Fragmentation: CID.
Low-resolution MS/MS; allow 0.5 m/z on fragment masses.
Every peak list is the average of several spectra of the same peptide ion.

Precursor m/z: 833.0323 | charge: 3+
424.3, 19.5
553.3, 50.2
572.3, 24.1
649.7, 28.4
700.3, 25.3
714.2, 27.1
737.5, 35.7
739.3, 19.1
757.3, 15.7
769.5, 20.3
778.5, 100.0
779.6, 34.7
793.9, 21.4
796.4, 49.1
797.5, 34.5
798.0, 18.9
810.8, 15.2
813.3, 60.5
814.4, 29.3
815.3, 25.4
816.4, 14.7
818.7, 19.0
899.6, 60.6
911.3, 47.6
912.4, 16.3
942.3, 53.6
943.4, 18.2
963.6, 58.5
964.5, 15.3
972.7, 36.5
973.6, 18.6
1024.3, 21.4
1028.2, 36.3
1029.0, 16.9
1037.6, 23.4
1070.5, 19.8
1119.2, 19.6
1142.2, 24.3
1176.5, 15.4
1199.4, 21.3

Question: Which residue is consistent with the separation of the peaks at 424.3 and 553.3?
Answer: Taking the difference yields 129.0, in agreement with glutamate (E), residue mass 129.0.

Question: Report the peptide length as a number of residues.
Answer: 20 amino acid residues.

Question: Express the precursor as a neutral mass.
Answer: Evaluating 3 × (m/z − 1.00728) gives 2496.075 Da.

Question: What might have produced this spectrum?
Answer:
* DVDLEQLEQENC(+57.02)LDGWEYNK [99%]

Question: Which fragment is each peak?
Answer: 424.3 is y3, 553.3 is y4, 572.3 is b5, 649.7 is y10++, 700.3 is b6, 714.2 is y11++, 737.5 is b12++, 739.3 is y5, 778.5 is y12++, 793.9 is b13++, 796.4 is y6, 813.3 is b7, 814.4 is b7 13C, 899.6 is y14++, 911.3 is y7, 912.4 is y7 13C, 942.3 is b8, 943.4 is b8 13C, 963.6 is y15++, 972.7 is b16++, 1024.3 is y8, 1028.2 is y16++, 1037.6 is b17++, 1070.5 is b9, 1119.2 is b18++, 1142.2 is y18++, 1199.4 is b10

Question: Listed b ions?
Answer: b5, b6, b7, b8, b9, b10, b12, b13, b16, b17 and b18.